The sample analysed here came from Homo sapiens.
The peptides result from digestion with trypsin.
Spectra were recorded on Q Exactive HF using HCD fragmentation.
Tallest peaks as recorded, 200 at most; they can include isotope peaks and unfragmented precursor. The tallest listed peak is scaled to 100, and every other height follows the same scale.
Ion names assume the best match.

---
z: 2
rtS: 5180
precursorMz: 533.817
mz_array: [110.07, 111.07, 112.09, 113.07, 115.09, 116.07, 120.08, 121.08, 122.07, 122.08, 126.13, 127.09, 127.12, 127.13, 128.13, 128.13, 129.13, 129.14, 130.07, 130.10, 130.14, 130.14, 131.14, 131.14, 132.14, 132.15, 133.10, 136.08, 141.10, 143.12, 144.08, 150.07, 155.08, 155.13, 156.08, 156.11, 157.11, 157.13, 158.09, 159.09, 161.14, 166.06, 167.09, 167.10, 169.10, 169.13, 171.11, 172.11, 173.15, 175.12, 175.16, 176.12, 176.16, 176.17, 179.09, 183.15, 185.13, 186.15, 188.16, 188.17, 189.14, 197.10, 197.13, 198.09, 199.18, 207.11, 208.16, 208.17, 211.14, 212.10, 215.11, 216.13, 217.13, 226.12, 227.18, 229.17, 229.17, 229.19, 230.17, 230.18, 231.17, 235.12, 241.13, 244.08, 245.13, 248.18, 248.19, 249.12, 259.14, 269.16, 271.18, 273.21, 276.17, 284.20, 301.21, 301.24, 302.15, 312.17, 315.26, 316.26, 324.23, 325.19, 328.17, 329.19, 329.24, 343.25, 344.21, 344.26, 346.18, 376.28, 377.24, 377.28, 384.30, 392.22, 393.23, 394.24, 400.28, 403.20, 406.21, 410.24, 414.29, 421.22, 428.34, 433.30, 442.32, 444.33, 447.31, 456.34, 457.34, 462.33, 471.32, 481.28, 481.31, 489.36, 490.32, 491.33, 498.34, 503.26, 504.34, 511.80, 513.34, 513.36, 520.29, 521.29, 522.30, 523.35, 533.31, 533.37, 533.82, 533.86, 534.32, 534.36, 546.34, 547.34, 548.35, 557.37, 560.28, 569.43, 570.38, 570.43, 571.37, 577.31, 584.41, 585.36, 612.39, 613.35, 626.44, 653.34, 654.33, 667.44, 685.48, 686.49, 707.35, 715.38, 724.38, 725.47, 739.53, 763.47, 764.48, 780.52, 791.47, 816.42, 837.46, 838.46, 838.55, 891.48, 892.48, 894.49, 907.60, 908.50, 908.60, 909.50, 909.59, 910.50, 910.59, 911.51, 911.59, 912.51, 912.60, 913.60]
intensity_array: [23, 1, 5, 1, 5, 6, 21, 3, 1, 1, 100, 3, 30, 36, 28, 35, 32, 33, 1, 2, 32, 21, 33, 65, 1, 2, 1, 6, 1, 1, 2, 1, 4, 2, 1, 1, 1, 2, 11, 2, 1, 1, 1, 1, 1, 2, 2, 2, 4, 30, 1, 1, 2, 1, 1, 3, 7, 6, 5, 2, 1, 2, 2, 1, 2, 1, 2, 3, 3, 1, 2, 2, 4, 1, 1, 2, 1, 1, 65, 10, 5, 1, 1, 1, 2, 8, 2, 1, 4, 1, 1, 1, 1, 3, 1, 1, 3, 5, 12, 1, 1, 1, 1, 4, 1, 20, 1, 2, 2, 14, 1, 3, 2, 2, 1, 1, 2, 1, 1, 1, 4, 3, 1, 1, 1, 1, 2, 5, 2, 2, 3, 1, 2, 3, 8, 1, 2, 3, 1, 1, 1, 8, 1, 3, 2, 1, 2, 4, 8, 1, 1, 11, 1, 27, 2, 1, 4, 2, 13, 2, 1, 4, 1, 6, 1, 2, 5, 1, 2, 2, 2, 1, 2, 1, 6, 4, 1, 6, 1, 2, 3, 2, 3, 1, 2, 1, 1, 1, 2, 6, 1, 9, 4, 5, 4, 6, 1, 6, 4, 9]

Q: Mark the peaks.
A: 112.09 = imm R-17, 120.08 = imm F, 121.08 = imm F+i, 126.13 = tag reporter, 127.12 = tag reporter, 127.13 = tag reporter, 128.13 = tag reporter, 128.13 = tag reporter, 129.13 = tag reporter, 129.14 = tag reporter, 130.14 = tag reporter, 130.14 = tag reporter, 131.14 = tag reporter, 131.14 = tag reporter, 132.14 = tag reporter+i, 132.15 = tag reporter+i, 157.11 = y1-18, 158.09 = y1-17, 175.12 = y1, 176.12 = y1+i, 230.17 = tag ion, 231.17 = tag ion+i, 259.14 = y2-17, 276.17 = y2, 302.15 = int(FGP), 315.26 = a1, 316.26 = a1+i, 328.17 = int(PFT-18), 343.25 = b1, 344.26 = b1+i, 346.18 = int(PFT), 403.20 = int(GPFT), 406.21 = y3-17, 462.33 = a2, 490.32 = b2, 491.33 = b2+i, 503.26 = y4-17, 520.29 = y4, 533.82 = parent^2, 534.32 = parent^2+i, 547.34 = b3, 548.35 = b3+i, 560.28 = y5-17, 577.31 = y5, 707.35 = y6-17, 724.38 = y6, 763.47 = a5, 764.48 = a5+i, 791.47 = b5

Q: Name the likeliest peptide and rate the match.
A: [TMT6plex]-LFGPFTR (fairly high)

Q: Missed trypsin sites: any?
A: The peptide contains none.

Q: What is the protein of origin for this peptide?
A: Cytochrome b-245 light chain (CYBA, P13498), residues 79 to 85.

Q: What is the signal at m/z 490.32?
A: m/z 490.32 is due to b2, that is, the first 2 residues (LF), charge 1+.